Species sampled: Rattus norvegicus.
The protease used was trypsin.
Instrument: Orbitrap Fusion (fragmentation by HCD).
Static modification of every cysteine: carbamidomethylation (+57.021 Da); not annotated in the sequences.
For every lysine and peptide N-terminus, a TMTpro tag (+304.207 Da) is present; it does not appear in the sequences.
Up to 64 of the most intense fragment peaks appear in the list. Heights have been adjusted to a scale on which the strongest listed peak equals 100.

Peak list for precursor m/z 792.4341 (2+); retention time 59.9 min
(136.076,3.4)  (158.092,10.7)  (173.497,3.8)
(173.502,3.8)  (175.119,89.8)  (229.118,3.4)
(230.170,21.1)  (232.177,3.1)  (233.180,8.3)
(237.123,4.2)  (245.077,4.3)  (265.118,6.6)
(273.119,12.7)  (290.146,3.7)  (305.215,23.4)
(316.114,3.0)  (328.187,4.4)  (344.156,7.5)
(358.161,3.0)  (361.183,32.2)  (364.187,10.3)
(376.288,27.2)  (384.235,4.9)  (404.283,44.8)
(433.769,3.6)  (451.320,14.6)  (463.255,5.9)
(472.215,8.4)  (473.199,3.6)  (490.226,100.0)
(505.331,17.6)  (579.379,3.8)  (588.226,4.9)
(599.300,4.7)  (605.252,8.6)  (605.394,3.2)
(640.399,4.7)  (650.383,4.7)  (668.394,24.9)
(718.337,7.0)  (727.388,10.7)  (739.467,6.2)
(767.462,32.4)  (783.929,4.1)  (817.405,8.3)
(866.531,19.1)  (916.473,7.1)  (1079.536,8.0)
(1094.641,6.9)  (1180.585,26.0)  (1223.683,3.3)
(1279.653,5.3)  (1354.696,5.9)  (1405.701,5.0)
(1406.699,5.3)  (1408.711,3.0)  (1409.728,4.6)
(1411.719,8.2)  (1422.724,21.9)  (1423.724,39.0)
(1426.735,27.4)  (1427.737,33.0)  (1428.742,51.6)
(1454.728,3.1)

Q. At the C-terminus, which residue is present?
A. R, that is, arginine.

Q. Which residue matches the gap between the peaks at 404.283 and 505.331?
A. A residue mass of 101.048, that of threonine (T), matches the observed gap of 101.048.

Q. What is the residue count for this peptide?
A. It contains 11 residues.

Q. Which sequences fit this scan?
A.
1. VTYVVLDEADR (very high)

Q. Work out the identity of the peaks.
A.
136.08 → imm. Y
158.09 → y1-NH3
175.12 → y1
229.12 → LD internal
237.12 → TY-CO internal
245.08 → DE internal
265.12 → TY internal
273.12 → y2-NH3
290.15 → y2
305.22 → intact tag
316.11 → DEA internal
328.19 → VLD internal
344.16 → y3-NH3
358.16 → LDE internal
361.18 → y3
364.19 → TYV internal
376.29 → a1
404.28 → b1
463.26 → TYVV internal
472.22 → y4-H2O
473.20 → y4-NH3
490.23 → y4
505.33 → b2
588.23 → y5-NH3
605.25 → y5
640.40 → a3
650.38 → b3-H2O
668.39 → b3
718.34 → y6
739.47 → a4
767.46 → b4
817.41 → y7
866.53 → b5
916.47 → y8
1079.54 → y9
1094.64 → b7
1180.59 → y10
1223.68 → b8

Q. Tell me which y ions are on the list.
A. y1, y2, y3, y4, y5, y6, y7, y8, y9 and y10.

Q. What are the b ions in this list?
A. b1, b2, b3, b4, b5, b7 and b8.

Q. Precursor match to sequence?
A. m/z calculated: 792.4336. Resulting error: +0.6 ppm.

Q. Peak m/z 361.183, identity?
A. m/z: 361.183 | Ion: y3 | Description: the last 3 residues (ADR), charge 1+